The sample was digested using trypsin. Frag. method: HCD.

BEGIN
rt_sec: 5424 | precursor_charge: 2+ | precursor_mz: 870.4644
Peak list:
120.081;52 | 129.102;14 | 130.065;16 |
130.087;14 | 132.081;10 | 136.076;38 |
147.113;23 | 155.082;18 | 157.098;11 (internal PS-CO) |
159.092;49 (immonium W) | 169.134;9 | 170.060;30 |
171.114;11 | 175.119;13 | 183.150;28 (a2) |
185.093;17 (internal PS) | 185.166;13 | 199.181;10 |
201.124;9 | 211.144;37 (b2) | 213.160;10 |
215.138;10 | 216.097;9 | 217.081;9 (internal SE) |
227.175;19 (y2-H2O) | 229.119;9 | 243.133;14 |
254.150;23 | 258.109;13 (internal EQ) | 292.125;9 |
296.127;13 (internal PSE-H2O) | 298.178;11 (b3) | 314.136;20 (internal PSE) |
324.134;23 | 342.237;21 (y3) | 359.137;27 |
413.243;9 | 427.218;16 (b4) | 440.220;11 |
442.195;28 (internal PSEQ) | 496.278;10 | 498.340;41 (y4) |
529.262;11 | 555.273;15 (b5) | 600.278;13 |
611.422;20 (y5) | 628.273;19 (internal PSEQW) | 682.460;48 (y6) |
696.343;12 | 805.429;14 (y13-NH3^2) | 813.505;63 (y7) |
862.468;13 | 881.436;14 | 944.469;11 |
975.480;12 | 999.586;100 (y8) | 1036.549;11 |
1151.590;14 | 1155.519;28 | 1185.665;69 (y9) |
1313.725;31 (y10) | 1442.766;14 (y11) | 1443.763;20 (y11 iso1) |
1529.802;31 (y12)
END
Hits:
* LPSEQWWMALRPLL	90%
Modifications: none
Formula: C83H126N20O19S
Monoisotopic mass: 1738.9229 Da
Precursor error: -5.0 ppm
Intensity explained: 57%
Measured neutral mass: 1738.914 Da
Specificity: one end was not made by the enzyme
Order not fixed by the main ion series: L1-P2, P12-L14